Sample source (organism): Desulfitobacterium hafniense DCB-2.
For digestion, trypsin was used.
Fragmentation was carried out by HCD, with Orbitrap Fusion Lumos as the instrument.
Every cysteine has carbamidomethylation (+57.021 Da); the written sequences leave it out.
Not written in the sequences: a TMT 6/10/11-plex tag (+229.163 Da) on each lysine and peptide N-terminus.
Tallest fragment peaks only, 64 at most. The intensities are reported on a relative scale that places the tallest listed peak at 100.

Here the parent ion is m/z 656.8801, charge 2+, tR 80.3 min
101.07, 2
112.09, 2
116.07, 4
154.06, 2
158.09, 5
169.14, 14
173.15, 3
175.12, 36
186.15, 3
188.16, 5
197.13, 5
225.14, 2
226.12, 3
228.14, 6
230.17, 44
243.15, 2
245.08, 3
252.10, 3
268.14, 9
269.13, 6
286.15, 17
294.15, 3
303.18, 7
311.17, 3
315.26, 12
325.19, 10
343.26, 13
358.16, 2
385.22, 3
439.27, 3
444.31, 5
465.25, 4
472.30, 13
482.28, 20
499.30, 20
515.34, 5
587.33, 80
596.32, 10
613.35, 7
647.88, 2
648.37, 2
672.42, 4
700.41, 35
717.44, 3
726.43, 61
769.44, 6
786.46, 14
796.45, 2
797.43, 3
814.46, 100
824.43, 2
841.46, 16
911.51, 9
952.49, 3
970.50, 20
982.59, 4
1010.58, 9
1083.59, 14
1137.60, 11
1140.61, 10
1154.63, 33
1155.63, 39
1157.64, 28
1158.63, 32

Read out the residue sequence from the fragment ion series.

Taking the precursor at m/z 656.8801 with its charge of 2+, we get a neutral mass of 1311.746 Da.

From a start of water plus a proton (19.018), the y ions read from the C-terminal end:
y1 175.12: +156.10 = R
y2 303.18: +128.06 = Q
y4 499.30: +196.12 = a gap that may be P + V (this step gives no order)
y5 613.35: +114.05 = N
y6 726.43: +113.08 = L/I
y7 841.46: +115.03 = D
y8 970.50: +129.04 = E
Spacing between the final y ion and MH+: 342.25 = L/I with the terminal +229.16

With a proton (1.007) as the starting point, the b ladder from the N-terminus reads:
b1 343.26: +342.25 = L/I with the terminal +229.16
b2 472.30: +129.04 = E
b3 587.33: +115.03 = D
b4 700.41: +113.08 = L/I
b5 814.46: +114.05 = N
b6 911.51: +97.05 = P
b7 1010.58: +99.07 = V
Last b ion to MH+ minus water: 284.16 = a gap that may be Q + R (this step gives no order)

Calculated mass 1311.735 Da; matched peptide LEDLNPVQR. Caveat: nothing in these steps tells L from I.

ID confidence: 99%
Peak identities: 101.07: imm. Q, 112.09: imm. R-NH3, 158.09: y1-NH3, 169.14: int. PV-CO, 175.12: y1, 197.13: int. PV, 228.14: int. LN, 230.17: intact tag, 245.08: int. ED, 286.15: y2-NH3, 303.18: y2, 311.17: int. NPV, 315.26: a1, 325.19: int. LNP, 343.26: b1, 358.16: int. EDL, 385.22: y3-NH3, 444.31: a2, 472.30: b2, 482.28: y4-NH3, 499.30: y4, 587.33: b3, 596.32: y5-NH3, 613.35: y5, 647.88: precursor-H2O(2+), 648.37: precursor-NH3(2+), 672.42: a4, 700.41: b4, 726.43: y6, 786.46: a5, 796.45: b5-H2O, 797.43: b5-NH3, 814.46: b5, 824.43: y7-NH3, 841.46: y7, 911.51: b6, 952.49: y8-H2O, 970.50: y8, 982.59: a7, 1010.58: b7